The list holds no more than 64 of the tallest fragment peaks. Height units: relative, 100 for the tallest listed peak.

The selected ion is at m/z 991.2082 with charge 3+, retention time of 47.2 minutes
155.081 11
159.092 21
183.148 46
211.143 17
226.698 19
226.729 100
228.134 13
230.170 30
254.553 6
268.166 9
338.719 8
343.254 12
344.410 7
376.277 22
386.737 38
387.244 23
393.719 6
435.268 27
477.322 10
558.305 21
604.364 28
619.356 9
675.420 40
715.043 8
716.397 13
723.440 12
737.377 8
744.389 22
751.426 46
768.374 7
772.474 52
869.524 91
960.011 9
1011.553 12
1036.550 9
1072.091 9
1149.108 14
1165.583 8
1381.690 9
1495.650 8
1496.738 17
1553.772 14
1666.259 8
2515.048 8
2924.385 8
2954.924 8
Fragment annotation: 376.277 [y1] | 477.322 [y2] | 675.420 [y4] | 772.474 [y5] | 386.737 [y5 2+] | 869.524 [y6] | 435.268 [y6 2+] | 343.254 [b1] | 604.364 [b3] | 751.426 [b4] | 1036.550 [b7] | 1165.583 [b8] | 960.011 [y16-NH3 2+] | 723.440 [a4] | 155.081 [internal GP] | 183.148 [internal PI-CO] | 211.143 [internal PI] | 228.134 [internal VQ] | 268.166 [internal GPI] | 230.170 [cleaved tag] | 387.244 [y5 2+ isotope]
Best candidate: (+229.16)-LFNFPSTETNDGPIVQLPPPTTK(+229.16) (tentative, 45%) / (+229.16)-IFNFPSTETNDGPIVQLPPPTTK(+229.16) (tentative, 45%)
I/L variants: identical fragment masses.
Observed mass: 2970.603 Da

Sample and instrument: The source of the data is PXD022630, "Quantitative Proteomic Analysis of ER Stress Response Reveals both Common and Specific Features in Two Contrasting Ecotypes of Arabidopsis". Origin (species): Arabidopsis thaliana. Sample details: material: whole seedlings. The peptides result from digestion with trypsin. The fragmentation method was HCD, and the measurements were made on Q Exactive.